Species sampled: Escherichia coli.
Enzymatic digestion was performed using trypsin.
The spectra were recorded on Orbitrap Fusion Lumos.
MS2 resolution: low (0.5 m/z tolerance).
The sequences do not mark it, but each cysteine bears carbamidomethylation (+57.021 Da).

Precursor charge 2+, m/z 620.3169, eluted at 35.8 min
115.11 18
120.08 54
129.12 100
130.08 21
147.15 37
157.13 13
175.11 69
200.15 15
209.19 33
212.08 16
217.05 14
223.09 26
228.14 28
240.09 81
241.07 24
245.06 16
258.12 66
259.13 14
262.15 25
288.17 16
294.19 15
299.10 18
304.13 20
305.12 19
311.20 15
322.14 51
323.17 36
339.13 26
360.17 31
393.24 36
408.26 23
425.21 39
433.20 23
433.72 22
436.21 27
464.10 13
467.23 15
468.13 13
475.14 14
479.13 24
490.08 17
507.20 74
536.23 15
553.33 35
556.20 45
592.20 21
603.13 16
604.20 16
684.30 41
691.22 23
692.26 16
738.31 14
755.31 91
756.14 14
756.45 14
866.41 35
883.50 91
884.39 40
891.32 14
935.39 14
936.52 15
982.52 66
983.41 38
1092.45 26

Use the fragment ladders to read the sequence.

The precursor is at m/z 620.3169, its charge is 2+, and its neutral mass is 1238.619 Da.

y ions in order from the C-terminus, measured from water plus a proton (19.018):
y1 175.11: +156.09 = R
y2 288.17: +113.06 = L/I
y3 425.21: +137.04 = H
y4 553.33: +128.12 = K/Q
y5 684.30: +130.97 = M
y6 755.31: +71.01 = A
y7 883.50: +128.19 = K/Q
y8 982.52: +99.02 = V
Remainder from the last y ion to MH+: 257.11 = a gap that may be A + W, or C(+57.02) + P, or E + K/Q, or R + T (this step gives no order)

b-ion series, N-terminus onward, starting at 1.007 (a proton):
b2 258.12: +257.11 = a gap that may be A + W, or C(+57.02) + P, or E + K/Q, or R + T (this step gives no order)
b ion 556.20: +298.08 = residues not identified by this step

These steps get as far as [257.11]V(K/Q)AM(K/Q)HLR, leaving the gaps open. Any L could be I.

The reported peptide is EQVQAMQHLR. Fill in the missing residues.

- EQ: calculated 257.101, observed 257.11
Total: 1238.619 Da calculated, 1238.619 Da from the precursor.

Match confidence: 0.99
Fragment matches: 175.11 -> y1; 288.17 -> y2; 425.21 -> y3; 553.33 -> y4; 684.30 -> y5; 755.31 -> y6; 883.50 -> y7; 982.52 -> y8; 258.12 -> b2; 556.20 -> b5; 157.13 -> y1-H2O; 408.26 -> y3-NH3; 738.31 -> y6-NH3; 240.09 -> b2-H2O; 339.13 -> b3-H2O; 467.23 -> b4-H2O; 935.39 -> b8-NH3; 756.14 -> y6 isotope; 884.39 -> y7 isotope; 983.41 -> y8 isotope